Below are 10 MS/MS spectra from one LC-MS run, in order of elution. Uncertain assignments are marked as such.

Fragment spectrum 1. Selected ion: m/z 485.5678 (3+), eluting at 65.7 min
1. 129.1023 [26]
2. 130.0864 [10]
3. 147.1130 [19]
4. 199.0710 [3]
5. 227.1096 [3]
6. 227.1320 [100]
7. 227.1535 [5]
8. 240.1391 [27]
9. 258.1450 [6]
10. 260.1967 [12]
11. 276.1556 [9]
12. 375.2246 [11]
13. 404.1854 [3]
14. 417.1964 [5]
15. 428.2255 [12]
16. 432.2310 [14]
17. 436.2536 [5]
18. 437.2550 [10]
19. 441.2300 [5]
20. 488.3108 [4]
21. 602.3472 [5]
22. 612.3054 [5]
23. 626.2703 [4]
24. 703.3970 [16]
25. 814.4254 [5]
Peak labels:
y1-H2O+	129.1023
y1-NH3+	130.0864
y1+	147.1130
y2-H2O+	258.1450
y2+	276.1556
y3+	375.2246
b4-H3PO4+	428.2255
y4+	488.3108
y5+	602.3472
y6+	703.3970
y7-H2O+	814.4254
Proposed sequence: RTTS(ph)PETNLVEK
Confidence: likely, 75%
Also possible: RTT(ph)SPETNLVEK [long shot, 15%]; RT(ph)TSPETNLVEK [long shot, 10%]
The peaks do not settle the modification site.
Source protein: Chromo domain-containing protein cec-4 (cec-4, Q19972)

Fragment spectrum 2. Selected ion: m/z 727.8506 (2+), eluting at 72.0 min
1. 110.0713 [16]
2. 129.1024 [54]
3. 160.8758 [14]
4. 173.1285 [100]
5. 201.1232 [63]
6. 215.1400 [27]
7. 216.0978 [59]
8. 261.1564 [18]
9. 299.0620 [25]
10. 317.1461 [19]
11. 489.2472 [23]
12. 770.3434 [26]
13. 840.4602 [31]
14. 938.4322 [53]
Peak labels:
y1-H2O+	129.1024
a2+	173.1285
b2+	201.1232
internal TN	216.0978
internal TNT	317.1461
y6+	770.3434
y8-H3PO4+	840.4602
y8+	938.4322
Proposed sequence: TVTNTPAPYS(ph)PVK
Confidence: likely, 80%

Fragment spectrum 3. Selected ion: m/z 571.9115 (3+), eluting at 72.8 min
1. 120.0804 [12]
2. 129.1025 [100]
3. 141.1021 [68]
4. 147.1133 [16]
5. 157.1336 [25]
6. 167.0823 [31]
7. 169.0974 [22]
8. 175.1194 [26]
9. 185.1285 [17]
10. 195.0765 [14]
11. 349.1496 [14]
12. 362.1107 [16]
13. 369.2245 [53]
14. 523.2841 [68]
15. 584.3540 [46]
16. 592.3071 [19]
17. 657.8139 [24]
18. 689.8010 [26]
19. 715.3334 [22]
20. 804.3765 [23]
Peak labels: none made
Proposed sequence: unknown

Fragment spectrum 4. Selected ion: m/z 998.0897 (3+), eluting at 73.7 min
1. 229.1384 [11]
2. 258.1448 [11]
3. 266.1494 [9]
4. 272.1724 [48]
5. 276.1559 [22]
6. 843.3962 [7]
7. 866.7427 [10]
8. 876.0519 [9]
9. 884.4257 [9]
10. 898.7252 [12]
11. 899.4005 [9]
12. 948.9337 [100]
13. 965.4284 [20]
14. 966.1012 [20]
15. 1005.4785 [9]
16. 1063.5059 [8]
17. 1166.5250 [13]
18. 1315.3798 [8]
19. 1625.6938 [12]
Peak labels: none made
Proposed sequence: no confident match

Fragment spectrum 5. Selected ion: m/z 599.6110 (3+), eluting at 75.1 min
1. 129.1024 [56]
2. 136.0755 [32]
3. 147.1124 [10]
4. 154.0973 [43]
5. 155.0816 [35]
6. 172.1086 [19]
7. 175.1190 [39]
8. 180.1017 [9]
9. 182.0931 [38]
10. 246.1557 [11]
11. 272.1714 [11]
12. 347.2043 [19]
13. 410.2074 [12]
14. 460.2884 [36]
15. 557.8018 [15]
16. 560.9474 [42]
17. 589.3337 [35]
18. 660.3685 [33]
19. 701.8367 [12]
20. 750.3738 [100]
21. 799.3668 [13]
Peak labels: none made
Proposed sequence: no peptide assigned

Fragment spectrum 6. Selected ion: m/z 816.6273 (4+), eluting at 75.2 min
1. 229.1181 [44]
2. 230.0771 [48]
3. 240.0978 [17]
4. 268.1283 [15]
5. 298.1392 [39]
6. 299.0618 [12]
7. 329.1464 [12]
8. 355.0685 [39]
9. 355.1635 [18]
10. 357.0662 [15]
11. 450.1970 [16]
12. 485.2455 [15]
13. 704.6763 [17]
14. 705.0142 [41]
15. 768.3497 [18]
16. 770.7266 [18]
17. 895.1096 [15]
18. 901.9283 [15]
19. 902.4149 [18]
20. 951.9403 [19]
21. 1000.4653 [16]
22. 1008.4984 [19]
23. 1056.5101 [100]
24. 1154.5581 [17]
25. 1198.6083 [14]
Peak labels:
b2+	229.1181
b3-H2O+	298.1392
y8++	485.2455
y18+++	704.6763
y18+++ 13C	705.0142
y15++	901.9283
y18++	1056.5101
y20++	1154.5581
Proposed sequence: EVSTSPSTS(ph)PVPIVHTQQHSDHNSQNLEK
Confidence: long shot, 20%
Also possible: EVSTS(ph)PSTSPVPIVHTQQHSDHNSQNLEK [long shot, 20%]; EVSTSPS(ph)TSPVPIVHTQQHSDHNSQNLEK [long shot, 5%]; EVS(ph)TSPSTSPVPIVHTQQHSDHNSQNLEK [long shot, 5%]
The peaks do not settle the modification site.

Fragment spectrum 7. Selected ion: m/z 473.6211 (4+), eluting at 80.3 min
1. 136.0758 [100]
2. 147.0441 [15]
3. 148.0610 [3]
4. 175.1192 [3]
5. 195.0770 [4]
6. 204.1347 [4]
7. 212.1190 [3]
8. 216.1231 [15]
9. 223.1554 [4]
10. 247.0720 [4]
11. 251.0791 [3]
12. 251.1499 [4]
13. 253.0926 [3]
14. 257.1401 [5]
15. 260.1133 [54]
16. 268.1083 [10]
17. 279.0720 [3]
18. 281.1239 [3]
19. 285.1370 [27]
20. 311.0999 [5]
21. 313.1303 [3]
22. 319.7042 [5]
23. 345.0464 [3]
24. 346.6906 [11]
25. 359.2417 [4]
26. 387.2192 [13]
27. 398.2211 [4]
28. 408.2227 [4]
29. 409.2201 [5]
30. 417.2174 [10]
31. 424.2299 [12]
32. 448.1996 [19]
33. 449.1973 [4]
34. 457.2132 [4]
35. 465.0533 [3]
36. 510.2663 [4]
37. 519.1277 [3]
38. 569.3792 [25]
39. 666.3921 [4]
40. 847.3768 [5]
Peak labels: none made
Proposed sequence: not identified

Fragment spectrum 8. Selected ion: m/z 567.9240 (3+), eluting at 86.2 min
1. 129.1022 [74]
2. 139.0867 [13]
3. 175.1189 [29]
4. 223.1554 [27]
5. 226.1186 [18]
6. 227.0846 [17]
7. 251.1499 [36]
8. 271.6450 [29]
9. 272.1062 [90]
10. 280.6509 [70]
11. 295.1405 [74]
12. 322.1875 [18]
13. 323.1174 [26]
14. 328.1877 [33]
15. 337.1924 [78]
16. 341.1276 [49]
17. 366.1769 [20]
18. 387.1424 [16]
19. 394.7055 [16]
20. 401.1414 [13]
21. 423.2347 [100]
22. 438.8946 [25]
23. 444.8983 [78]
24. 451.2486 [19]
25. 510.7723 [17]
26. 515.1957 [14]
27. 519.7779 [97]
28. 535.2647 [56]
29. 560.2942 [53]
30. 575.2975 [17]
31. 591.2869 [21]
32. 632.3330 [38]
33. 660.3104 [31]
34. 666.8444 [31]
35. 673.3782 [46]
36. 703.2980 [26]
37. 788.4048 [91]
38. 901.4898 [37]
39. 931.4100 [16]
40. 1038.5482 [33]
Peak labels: none made
Proposed sequence: unknown

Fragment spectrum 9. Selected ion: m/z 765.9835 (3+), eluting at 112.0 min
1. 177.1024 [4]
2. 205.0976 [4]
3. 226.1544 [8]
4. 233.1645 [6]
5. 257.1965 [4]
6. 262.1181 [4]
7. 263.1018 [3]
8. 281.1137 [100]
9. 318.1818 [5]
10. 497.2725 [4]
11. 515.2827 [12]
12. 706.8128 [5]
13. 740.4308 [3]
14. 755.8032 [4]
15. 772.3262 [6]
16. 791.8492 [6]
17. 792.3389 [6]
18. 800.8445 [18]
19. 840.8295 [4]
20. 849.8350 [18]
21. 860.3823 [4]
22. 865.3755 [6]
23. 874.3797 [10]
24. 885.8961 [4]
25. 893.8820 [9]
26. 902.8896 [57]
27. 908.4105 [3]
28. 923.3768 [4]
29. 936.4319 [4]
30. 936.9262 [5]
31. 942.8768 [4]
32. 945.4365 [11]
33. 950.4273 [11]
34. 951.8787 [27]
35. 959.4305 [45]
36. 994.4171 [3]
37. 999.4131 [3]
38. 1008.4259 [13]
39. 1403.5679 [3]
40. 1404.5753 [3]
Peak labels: none made
Proposed sequence: not identified

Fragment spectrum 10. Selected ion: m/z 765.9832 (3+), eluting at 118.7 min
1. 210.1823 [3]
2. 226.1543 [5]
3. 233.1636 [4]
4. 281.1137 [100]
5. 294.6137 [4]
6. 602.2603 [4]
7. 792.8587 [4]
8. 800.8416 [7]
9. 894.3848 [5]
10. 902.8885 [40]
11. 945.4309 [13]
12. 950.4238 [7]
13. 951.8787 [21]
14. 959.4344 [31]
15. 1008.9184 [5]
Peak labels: none made
Proposed sequence: no peptide assigned

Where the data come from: The sample material stems from Caenorhabditis elegans. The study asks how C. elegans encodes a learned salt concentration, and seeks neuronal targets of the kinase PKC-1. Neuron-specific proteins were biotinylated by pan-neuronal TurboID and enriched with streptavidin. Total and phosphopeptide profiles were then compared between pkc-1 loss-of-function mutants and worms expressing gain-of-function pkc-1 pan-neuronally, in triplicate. Sample details: material: whole animals, neuronal proteins labelled by TurboID; genotype: pan-neuronal pkc-1(A160E) gain of function; pan-neuronal TurboID; time: young adult; extract: streptavidin-enriched proteins, phosphopeptides. Proteins were cut into peptides with trypsin. Fragmentation by HCD; spectra measured on Q Exactive HF.